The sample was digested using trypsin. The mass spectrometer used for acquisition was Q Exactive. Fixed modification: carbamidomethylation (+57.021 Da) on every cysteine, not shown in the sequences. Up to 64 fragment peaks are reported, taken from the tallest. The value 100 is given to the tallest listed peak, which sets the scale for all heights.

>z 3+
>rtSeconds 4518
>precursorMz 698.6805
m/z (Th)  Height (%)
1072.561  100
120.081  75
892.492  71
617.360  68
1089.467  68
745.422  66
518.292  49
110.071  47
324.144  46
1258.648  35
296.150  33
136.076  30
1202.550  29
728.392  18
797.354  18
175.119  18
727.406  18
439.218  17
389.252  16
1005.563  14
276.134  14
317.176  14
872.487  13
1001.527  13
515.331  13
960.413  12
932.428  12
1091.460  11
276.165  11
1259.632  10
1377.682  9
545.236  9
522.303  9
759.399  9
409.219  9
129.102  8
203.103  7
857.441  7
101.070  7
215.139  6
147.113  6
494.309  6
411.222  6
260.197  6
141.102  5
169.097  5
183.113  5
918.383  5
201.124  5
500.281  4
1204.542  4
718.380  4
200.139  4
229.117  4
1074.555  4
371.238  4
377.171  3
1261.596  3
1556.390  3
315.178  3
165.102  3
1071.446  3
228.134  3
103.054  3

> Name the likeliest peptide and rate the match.
LASHICDYELFQVEITR
P(correct): 0.98

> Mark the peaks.
immonium Q = 101.070, immonium H = 110.071, immonium F = 120.081, immonium Y = 136.076, y1 = 175.119, int. QV-CO = 200.139, int. VE-CO = 201.124, int. IT = 215.139, int. QV = 228.134, int. VE = 229.117, int. FQ = 276.134, y2 = 276.165, y3-H2O = 371.238, y3 = 389.252, b4 = 409.219, a5 = 494.309, y4-H2O = 500.281, y4 = 518.292, b5 = 522.303, b9^2 = 545.236, y5 = 617.360, y6-H2O = 727.406, y6-NH3 = 728.392, y6 = 745.422, b7 = 797.354, y7 = 892.492, a8 = 932.428, b8 = 960.413, y8 = 1005.563, b9-H2O = 1071.446, b9 = 1089.467, b10 = 1202.550

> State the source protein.
Dynein axonemal heavy chain 7 (Dhc36C, A0A6H2EJG3), residues 2341 to 2357.

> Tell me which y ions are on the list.
y1, y2, y3, y4, y5, y6, y7 and y8.

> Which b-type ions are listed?
b4, b5, b7, b8, b9 and b10.